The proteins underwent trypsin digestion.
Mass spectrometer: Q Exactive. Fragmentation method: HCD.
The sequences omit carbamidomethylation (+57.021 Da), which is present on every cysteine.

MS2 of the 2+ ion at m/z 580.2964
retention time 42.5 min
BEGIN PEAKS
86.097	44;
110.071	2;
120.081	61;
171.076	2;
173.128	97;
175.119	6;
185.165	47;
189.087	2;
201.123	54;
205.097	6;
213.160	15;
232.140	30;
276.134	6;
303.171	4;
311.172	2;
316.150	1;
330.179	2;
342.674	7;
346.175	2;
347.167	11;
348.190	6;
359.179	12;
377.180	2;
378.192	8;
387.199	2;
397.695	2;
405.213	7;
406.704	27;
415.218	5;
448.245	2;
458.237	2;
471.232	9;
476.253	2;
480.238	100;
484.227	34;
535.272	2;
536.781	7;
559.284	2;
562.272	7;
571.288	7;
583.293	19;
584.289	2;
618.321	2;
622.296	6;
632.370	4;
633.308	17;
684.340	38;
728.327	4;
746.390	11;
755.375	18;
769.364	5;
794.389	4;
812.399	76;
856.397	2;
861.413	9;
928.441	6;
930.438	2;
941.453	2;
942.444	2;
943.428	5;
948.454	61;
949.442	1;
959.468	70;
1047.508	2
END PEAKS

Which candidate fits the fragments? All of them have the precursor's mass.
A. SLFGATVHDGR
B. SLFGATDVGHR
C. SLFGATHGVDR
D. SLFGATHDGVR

(A)
Matching the b and y ions to the spectrum gives 18 for A, 15 for B, 15 for C and 15 for D.

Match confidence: 0.99
Annotated peaks: 175.119 is y(1) | 232.140 is y(2) | 347.167 is y(3) | 484.227 is y(4) | 583.293 is y(5) | 684.340 is y(6) | 342.674 is y(6)++ | 755.375 is y(7) | 378.192 is y(7)++ | 812.399 is y(8) | 406.704 is y(8)++ | 959.468 is y(9) | 480.238 is y(9)++ | 536.781 is y(10)++ | 201.123 is b(2) | 348.190 is b(3) | 405.213 is b(4) | 476.253 is b(5) | 794.389 is y(8)-H2O | 397.695 is y(8)-H2O++ | 941.453 is y(9)-H2O | 942.444 is y(9)-NH3 | 471.232 is y(9)-H2O++ | 330.179 is b(3)-H2O | 387.199 is b(4)-H2O | 458.237 is b(5)-H2O | 559.284 is b(6)-H2O | 173.128 is a(2) | 571.288 is prec-H2O++ | 205.097 is internal-FG | 276.134 is internal-FGA | 377.180 is internal-FGAT | 86.097 is immonium L/I | 110.071 is immonium H | 120.081 is immonium F